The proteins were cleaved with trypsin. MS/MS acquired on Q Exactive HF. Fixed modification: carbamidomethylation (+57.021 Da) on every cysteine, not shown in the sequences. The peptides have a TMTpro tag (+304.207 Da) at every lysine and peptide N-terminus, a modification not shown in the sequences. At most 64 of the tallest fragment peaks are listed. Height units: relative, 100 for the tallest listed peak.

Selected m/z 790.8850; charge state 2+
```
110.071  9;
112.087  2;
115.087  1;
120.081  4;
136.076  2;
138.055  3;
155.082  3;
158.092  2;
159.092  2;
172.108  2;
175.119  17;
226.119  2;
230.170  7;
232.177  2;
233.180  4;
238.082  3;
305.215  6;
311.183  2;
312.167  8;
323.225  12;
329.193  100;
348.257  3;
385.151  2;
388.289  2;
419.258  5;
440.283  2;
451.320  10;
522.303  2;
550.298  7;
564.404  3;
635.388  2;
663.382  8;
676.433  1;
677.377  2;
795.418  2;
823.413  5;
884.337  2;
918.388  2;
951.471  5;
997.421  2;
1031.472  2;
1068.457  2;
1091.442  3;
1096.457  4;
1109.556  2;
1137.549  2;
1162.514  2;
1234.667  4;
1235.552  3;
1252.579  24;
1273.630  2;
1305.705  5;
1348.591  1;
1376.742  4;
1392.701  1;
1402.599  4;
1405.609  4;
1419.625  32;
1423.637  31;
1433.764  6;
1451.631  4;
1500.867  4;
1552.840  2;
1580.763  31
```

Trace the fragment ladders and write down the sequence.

Precursor neutral mass is 1579.755 Da (m/z 790.8850, charge state 2+).

y series, read from the C-terminus, starting from water plus a proton (19.018):
y1 175.119: +156.101 = R
y3 329.193: +154.074 = a gap that fits G + P (order open)
y(n) 918.388: +589.195 = a gap, left open
y(n) 1031.472: +113.084 = L/I
y(n) 1162.514: +131.042 = M
Interval from the last y ion to the full peptide (MH+): 418.25 = N with the terminal +304.21

Start at 1.007 (a proton) and follow the b series from the N-terminus:
b1 419.258: +418.251 = N with the terminal +304.21
b2 550.298: +131.040 = M
b3 663.382: +113.084 = L/I
b4 823.413: +160.031 = C(+57.02)
b5 951.471: +128.058 = Q
b6 1137.549: +186.078 = W
b7 1252.579: +115.030 = D
Subtracting water and the last b ion from MH+: 310.17 = a gap, left open

Result: NMLCQWD[gap 154.074]R, incomplete where a mass is shown. Read L as L or I.

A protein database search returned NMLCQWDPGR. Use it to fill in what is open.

154.074 Da is PG, whose residues add up to 154.074.
The peptide's calculated mass is 1579.756 Da.

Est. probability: 99%
Peak identities:
ion	m/z
y3	329.193
p	1580.763
b7	1252.579
y1	175.119
y3-NH3	312.167
b3	663.382
b2	550.298
whole tag	305.215
b5	951.471
b1	419.258
b4	823.413
internal PG	155.082
b7-NH3	1235.552
y3-H2O	311.183
y1-NH3	158.092
y7	918.388
b6	1137.549
a3	635.388
a4	795.418
imm. W	159.092
y9	1162.514
a6	1109.556
a2	522.303
imm. R-NH3	112.087
y8	1031.472